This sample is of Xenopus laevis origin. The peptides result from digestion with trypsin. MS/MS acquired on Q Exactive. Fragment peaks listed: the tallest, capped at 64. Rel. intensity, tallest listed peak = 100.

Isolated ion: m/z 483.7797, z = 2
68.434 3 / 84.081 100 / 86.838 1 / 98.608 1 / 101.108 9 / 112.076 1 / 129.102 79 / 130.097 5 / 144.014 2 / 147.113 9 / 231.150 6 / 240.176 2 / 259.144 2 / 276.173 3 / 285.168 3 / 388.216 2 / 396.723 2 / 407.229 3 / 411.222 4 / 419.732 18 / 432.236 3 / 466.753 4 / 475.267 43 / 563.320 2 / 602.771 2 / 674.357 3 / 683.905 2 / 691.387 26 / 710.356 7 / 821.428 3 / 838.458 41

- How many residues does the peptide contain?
  Residue count: 7.

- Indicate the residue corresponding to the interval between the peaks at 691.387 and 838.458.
  The interval measures 147.071 and matches phenylalanine (F), residue mass 147.068.

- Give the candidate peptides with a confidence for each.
  #1 KFQRPYK | 99%

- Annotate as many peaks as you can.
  {"y1": 147.113, "y3": 407.229, "y5": 691.387, "y6": 838.458, "y6++": 419.732, "b2": 276.173, "y1-H2O": 129.102, "y5-NH3": 674.357, "y6-NH3": 821.428, "y6-NH3++": 411.222, "b2-NH3": 259.144, "a1": 101.108, "precursor-NH3++": 475.267, "QR internal": 285.168, "FQR internal": 432.236, "imm K-NH3": 84.081}

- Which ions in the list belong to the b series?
  b2.

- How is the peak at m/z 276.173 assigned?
  The m/z 276.173 peak is b2, meaning the first 2 residues (KF), charge 1+.